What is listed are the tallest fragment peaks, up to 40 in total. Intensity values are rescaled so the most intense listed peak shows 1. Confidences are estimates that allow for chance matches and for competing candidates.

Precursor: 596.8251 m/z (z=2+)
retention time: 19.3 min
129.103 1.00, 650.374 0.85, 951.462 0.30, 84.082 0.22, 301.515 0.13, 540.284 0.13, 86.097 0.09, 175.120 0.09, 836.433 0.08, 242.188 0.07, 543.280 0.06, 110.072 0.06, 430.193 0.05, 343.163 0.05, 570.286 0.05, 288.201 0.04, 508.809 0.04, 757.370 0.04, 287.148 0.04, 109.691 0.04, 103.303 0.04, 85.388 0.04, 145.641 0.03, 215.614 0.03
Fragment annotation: 175.12 [y1 +R], 288.20 [y2 +L], 650.37 [y5 +PQH], 836.43 [y7 +AD], 951.46 [y8 +D], 540.28 [y9^2 +K], 242.19 [b2 +LK], 543.28 [b5 +DAD], 430.19 [int. KDAD], 84.08 [imm. K-17], 86.10 [imm. L/I], 110.07 [imm. H]
Proposed sequence: LKDADPQHLR - very high
Elemental formula: C51H85N17O16
Precursor mass error: -0.3 ppm
Explained intensity: 57%
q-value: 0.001
Species: Streptomyces peucetius

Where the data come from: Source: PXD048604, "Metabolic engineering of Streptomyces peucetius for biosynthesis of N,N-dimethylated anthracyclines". The sample derives from Streptomyces peucetius subsp. caesius. Digestion enzyme: trypsin. Spectra were acquired by HCD fragmentation; the instrument was Q Exactive HF.